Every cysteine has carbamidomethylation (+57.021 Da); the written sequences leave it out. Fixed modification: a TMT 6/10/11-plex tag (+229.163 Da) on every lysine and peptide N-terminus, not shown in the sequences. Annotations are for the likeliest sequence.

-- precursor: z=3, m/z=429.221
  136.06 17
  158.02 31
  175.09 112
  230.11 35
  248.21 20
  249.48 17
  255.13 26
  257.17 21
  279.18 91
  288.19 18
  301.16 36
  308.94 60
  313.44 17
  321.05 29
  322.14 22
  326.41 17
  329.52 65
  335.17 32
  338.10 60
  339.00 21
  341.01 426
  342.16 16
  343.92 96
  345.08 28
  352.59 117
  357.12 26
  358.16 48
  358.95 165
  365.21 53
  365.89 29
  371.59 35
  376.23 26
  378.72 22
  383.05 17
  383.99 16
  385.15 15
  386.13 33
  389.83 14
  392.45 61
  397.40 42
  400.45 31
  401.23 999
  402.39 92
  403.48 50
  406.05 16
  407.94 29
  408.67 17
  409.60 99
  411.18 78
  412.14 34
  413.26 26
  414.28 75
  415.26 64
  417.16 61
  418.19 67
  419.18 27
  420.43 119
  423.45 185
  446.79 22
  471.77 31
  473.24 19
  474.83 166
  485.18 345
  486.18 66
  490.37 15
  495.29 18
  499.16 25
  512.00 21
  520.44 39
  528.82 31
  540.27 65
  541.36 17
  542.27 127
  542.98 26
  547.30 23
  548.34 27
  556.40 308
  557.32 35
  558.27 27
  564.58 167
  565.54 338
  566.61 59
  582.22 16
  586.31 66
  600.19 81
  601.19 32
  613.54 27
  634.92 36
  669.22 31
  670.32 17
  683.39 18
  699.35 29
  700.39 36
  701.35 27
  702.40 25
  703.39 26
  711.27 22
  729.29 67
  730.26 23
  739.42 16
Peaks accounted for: 175.09 y1 | 279.18 b3++ | 338.10 y2 | 343.92 b4++ | 401.23 b2 or b5++ | 423.45 precursor-H2O+++ | 474.83 b6++ | 485.18 y3 | 486.18 y3 13C | 556.40 b7++ | 600.19 y4 | 601.19 y4 13C | 729.29 y5 | 730.26 y5 13C
Putative peptide: NGREDFYR - 0.99
Modifications: only the fixed ones
Calculated monoisotopic mass: 1284.6414 Da
Backbone bonds with an ion: 5 of 7
Protein: Tenascin (Tnc, Q80YX1)
Residues the ladder does not order: N1-R3

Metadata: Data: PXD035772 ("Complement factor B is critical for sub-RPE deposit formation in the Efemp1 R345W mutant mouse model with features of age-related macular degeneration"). Origin (species): Mus musculus. Cleaved with trypsin. Peptides were fragmented with CID and the spectra were recorded on Orbitrap Fusion Lumos. Fragment masses are of low resolution, good to about 0.5 m/z.